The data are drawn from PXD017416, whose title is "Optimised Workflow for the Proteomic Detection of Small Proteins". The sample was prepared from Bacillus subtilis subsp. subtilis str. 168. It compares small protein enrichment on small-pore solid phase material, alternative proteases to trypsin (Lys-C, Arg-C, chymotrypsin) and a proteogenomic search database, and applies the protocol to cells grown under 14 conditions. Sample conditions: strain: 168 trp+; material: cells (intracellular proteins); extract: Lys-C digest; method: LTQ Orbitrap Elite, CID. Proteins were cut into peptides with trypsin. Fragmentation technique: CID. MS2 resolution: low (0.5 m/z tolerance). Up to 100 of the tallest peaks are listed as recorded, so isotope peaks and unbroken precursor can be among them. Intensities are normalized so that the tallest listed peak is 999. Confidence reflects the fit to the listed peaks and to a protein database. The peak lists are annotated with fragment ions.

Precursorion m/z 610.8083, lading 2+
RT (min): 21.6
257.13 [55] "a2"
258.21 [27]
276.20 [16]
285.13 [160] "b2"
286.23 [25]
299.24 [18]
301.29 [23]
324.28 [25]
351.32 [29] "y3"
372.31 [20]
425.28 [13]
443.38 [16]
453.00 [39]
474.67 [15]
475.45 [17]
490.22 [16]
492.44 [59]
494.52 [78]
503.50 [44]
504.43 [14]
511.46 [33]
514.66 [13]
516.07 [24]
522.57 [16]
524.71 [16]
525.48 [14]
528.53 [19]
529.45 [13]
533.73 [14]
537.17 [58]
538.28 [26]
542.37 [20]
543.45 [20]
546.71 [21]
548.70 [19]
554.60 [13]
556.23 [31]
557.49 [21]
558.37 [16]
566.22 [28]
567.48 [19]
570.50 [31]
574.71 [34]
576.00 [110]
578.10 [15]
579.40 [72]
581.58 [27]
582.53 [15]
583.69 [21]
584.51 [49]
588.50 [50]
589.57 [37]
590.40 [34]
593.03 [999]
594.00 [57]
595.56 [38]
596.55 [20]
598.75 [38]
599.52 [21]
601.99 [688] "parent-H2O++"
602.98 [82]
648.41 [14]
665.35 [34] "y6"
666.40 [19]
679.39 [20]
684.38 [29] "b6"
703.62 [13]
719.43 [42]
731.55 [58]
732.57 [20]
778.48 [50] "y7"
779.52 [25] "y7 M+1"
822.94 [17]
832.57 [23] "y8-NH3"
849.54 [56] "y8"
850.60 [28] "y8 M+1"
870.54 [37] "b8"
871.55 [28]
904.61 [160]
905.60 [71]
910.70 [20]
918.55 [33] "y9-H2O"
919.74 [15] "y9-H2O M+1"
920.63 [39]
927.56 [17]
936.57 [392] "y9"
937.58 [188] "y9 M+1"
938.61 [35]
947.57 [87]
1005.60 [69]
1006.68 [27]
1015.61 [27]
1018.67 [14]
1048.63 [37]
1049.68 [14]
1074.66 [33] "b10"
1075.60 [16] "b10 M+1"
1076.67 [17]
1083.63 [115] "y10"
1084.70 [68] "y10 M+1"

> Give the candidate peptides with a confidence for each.
HFSAIQGEGFK - high, 99%

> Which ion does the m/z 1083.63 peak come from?
The peak at m/z 1083.63 is y10: the last 10 residues (FSAIQGEGFK), charge 1+.

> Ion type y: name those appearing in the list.
y3, y6, y7, y8, y9 and y10.

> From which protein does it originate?
Cold shock protein CspB (cspB, P32081), residues 29 to 39.